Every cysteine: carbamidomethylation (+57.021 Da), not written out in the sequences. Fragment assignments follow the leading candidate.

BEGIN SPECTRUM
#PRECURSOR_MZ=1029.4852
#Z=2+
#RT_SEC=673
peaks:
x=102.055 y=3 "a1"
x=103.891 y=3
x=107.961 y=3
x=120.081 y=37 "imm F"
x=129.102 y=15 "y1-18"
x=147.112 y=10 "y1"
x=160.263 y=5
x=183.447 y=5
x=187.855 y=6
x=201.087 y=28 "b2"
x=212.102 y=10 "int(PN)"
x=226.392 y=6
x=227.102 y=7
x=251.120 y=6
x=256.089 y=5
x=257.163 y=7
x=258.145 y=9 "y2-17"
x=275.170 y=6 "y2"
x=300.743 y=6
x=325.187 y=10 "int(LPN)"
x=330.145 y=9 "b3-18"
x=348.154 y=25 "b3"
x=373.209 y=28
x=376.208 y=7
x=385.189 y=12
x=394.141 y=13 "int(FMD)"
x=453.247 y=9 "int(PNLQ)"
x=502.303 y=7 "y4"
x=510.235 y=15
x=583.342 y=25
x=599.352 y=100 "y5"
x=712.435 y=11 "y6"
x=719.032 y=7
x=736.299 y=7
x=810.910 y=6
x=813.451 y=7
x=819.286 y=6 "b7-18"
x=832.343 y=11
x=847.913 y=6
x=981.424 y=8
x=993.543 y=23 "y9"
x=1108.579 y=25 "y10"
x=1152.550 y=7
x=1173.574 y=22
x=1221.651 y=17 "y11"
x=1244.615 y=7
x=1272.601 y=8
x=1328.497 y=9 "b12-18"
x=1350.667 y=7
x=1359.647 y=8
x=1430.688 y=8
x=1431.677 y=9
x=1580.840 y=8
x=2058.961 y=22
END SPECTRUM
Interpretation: EAFMDNEIDGSHLPNLQK (99%)
Mods: none | Elemental formula: C88H136N24O31S | Calculated monoisotopic mass: 2056.9524 Da | Precursor mass error: +1.7 ppm | Explained intensity: 55% | Backbone bonds with an ion: 10 of 17 | Residues whose order the peaks leave open: E1-A2, M4-E7, G10-H12, N15-L16

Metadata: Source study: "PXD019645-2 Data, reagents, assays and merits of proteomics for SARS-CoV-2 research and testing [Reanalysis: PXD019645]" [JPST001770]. Peptides were generated by digestion with trypsin. Instrument used: Orbitrap Fusion Lumos.